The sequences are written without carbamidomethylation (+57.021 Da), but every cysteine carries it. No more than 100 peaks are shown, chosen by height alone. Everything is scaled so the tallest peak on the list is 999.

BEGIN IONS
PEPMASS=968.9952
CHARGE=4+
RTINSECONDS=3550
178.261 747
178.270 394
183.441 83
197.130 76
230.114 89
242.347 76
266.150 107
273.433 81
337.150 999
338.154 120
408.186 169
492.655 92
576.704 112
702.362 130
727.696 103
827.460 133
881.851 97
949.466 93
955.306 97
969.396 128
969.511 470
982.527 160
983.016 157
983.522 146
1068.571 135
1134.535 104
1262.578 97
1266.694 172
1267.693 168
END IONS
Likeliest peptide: [Gln->pyro-Glu]-QPQAPPAPQQTPSTQAQGLPTQAQATPQHQQQLFLK 60%
Measured neutral mass: 3871.952 Da
Peak labels:
1266.69 y10
982.53 y17++
337.15 b3
408.19 b4
266.15 internal APP
338.15 b3 M+1
1267.69 y10 M+1

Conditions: Conditions of this sample: organism: Papio (baboon). Proteins were cut into peptides with trypsin. Instrument: Orbitrap Fusion Lumos, HCD.